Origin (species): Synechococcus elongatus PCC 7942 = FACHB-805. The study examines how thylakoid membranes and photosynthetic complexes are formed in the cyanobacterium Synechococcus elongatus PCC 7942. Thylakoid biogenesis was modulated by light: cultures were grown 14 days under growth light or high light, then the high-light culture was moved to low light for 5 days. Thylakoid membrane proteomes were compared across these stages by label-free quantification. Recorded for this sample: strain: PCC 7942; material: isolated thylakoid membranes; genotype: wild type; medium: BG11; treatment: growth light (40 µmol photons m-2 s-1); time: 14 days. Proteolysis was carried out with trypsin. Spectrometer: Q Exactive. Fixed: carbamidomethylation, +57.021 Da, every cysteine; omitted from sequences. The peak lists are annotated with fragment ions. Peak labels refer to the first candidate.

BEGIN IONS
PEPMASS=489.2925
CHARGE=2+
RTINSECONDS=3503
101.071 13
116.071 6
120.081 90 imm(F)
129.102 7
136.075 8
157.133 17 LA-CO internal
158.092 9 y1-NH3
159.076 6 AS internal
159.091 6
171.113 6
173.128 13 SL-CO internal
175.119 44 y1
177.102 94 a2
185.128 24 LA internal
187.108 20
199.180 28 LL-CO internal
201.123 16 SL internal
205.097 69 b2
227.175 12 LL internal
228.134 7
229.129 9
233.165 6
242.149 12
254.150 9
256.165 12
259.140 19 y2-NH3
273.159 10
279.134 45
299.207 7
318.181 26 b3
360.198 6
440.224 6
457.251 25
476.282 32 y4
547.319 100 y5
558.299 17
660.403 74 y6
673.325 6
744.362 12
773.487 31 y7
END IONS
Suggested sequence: GFLLASLTR - firm, 99%
Chemical formula: C45H76N12O12
Calculated mass: 976.5706 Da
Matched intensity: 73%
Backbone bonds with an ion: 5 of 8
Observed mass: 976.570 Da